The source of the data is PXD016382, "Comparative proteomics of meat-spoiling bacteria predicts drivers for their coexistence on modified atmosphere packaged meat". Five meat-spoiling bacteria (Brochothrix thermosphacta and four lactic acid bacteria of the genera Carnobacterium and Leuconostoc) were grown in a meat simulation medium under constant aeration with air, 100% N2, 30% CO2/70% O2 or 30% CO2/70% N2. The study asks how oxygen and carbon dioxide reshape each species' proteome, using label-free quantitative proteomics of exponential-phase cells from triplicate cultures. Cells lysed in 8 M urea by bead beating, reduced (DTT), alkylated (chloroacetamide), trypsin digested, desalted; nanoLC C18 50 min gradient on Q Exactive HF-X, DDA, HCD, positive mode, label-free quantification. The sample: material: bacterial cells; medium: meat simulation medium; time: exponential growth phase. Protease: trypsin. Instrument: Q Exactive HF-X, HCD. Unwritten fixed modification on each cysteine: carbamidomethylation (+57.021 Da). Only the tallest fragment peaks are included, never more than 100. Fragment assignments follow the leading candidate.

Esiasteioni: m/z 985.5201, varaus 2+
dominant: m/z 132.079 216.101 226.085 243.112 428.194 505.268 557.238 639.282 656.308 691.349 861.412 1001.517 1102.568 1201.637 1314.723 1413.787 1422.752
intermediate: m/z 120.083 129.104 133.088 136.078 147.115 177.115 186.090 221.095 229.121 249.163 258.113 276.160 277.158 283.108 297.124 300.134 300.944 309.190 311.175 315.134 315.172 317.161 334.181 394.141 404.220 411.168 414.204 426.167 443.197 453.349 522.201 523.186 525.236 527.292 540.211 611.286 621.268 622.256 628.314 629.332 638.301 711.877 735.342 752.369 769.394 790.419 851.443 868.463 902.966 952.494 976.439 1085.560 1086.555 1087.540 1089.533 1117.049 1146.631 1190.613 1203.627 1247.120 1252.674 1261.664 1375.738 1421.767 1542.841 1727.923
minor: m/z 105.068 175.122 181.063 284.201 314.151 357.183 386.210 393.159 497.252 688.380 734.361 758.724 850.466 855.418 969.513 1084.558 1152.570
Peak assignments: 1102.568: y9, 1001.517: y8, 1201.637: y10, 1314.723: y11, 243.112: b2, 557.238: b5, 691.349: y5, 656.308: b6, 1413.787: y12, 505.268: y4, 639.282: b6-NH3, 428.194: b4, 226.085: b2-NH3, 752.369: b7-NH3, 1542.841: y13, 769.394: b7, 540.211: b5-NH3, 300.134: b3, 315.134: internal GQE, 851.443: b8-NH3, 129.104: y1-H2O, 1727.923: y15, 414.204: internal GQEV, 868.463: b8, 186.090: internal QG, 411.168: b4-NH3, 628.314: a6, 147.115: y1, 404.220: y3, 1261.664: b12-H2O, 638.301: b6-H2O, 283.108: b3-NH3, 297.124: internal GQE-H2O, 229.121: internal EV, 311.175: internal PNV, 258.113: internal QE, 790.419: y6, 276.160: y2, 952.494: b9-NH3, 443.197: internal QGQE, 386.210: y3-H2O, 314.151: internal QGQ, 357.183: internal QEV, 969.513: b9, 1084.558: y9-H2O
Best match: NQGQEVIVTPNVWTQEK, probability 0.99
PTMs: none
Mass error: +17.8 ppm
Share of listed intensity explained: 66%
Bonds covered: 14 of 16